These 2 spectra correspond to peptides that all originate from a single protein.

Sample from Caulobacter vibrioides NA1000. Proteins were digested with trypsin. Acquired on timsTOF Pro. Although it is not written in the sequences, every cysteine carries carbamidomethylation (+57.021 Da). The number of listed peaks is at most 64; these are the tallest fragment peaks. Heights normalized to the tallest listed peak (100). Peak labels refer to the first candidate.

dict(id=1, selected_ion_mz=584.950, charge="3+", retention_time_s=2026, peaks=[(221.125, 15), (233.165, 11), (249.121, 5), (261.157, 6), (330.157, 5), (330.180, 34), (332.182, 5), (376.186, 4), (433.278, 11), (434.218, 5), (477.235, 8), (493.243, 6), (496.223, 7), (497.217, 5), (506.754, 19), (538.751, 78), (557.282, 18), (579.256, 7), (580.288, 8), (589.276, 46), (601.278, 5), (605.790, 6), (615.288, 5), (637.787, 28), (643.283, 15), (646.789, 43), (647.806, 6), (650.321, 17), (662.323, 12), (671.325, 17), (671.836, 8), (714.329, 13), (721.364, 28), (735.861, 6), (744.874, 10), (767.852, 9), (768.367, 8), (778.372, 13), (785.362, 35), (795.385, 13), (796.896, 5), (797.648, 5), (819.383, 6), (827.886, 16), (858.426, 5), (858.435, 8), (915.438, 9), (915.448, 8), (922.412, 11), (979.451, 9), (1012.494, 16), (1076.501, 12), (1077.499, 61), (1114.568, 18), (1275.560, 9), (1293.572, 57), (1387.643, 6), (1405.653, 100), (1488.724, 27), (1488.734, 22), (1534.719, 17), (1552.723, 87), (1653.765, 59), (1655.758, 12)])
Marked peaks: 330.180 [b3-H2O], 376.186 [internal FLD], 434.218 [internal PGHAA], 477.235 [internal TFLD], 496.223 [y4], 506.754 [y10-CH4SO^2+], 538.751 [y10^2+], 589.276 [y11^2+], 637.787 [y12-H2O^2+], 643.283 [y5], 646.789 [y12^2+], 714.329 [y6], 721.364 [y7-CH4SO], 767.852 [y14-H2O^2+], 785.362 [y7], 858.426 [y8-CH4SO], 915.448 [y9-CH4SO], 922.412 [y8], 979.451 [y9], 1012.494 [y10-CH4SO], 1076.501 [y10], 1275.560 [y12-NH3], 1387.643 [y13-H2O], 1405.653 [y13], 1488.724 [y14-CH4SO], 1534.719 [y14-H2O], 1552.723 [y14], 1653.765 [y15]
Match: VTFLDTPGHAAFSSM(ox)R
Reliability: very strong

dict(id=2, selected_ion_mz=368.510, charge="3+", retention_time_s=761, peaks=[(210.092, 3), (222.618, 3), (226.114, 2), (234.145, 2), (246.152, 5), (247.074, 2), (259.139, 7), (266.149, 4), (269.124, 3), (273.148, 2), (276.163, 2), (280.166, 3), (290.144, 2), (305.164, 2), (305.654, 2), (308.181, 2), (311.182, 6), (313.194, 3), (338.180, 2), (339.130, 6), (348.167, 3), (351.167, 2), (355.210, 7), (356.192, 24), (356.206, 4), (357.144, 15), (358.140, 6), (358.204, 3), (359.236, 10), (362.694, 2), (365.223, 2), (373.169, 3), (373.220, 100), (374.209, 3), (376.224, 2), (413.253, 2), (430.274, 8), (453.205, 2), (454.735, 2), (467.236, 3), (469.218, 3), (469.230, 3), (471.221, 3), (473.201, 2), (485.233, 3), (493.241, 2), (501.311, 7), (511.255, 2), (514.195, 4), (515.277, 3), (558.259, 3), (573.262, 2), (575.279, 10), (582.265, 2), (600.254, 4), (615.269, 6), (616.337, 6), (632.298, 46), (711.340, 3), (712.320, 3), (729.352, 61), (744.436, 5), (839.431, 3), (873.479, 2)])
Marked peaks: 247.074 [b2], 259.139 [y2-NH3], 276.163 [y2], 355.210 [y3-H2O], 356.192 [y3-NH3], 357.144 [b7-H2O^2+], 358.140 [b3-NH3], 373.220 [y3], 471.221 [y4-NH3], 575.279 [y5], 615.269 [y6-NH3], 632.298 [y6], 711.340 [y7-H2O], 712.320 [y7-NH3], 729.352 [y7], 839.431 [y8-H2O]
Match: MDKPGSDPTR
Reliability: very strong

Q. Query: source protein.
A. Translation initiation factor IF-2 (infB, Q9AC25).

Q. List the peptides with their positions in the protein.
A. VTFLDTPGHAAFSSMR (557-572), MDKPGSDPTR (617-626).

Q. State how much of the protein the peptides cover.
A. Residue count: 26 covered of 1009 total (3%).